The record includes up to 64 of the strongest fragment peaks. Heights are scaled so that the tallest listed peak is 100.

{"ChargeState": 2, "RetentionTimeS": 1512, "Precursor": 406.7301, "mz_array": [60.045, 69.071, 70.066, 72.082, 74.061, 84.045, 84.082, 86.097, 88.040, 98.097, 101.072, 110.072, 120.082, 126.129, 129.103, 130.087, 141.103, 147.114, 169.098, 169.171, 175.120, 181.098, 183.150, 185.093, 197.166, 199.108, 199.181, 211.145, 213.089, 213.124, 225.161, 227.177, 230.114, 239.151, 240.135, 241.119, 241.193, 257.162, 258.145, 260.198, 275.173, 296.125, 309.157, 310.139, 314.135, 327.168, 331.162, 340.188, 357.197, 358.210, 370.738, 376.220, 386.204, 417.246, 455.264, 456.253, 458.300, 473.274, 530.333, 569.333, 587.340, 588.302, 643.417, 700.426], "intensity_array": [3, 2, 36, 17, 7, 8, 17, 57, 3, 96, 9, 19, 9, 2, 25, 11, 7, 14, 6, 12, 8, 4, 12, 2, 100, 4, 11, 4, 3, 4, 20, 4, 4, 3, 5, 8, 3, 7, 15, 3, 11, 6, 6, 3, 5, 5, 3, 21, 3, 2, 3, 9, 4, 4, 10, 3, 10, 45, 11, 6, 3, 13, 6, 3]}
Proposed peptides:
* [Delta:H(2)C(2)]-VVDPTQK (confidence 85%)
* something unlisted (confidence 15%)
Error: +2.1 ppm
Matched intensity: 69%
Backbone bonds with an ion: 5 of 6
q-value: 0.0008
Peak assignments: y1 +K (147.114), y2 +Q (275.173), y3 +T (376.220), y4 +P (473.274), y5 +D (588.302), b2 +[Delta:H(2)C(2)]-VV (225.161), b3 +D (340.188), y1-H2O (129.103), y1-NH3 (130.087), y2-H2O (257.162), y2-NH3 (258.145), y3-H2O (358.210), y4-H2O (455.264), a1 (98.097), a2 (197.166), internal PT-H2O (181.098), internal DP-CO (185.093), internal PT (199.108), internal DP (213.089), internal TQ (230.114), internal DPT-H2O (296.125), internal PTQ-H2O (309.157), internal DPT (314.135), internal PTQ (327.168), imm P (70.066), imm V (72.082), imm T (74.061), imm Q-NH3 (84.045), imm K-NH3 (84.082), imm D (88.040), imm Q (101.072)

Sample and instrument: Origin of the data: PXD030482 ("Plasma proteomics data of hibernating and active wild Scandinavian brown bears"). Origin (species): Ursus arctos arctos. The sample: material: blood plasma (EDTA); extract: 50K MWCO filter permeate. The enzyme used for digestion was trypsin. Fragmentation was carried out by HCD, with Q Exactive HF as the instrument.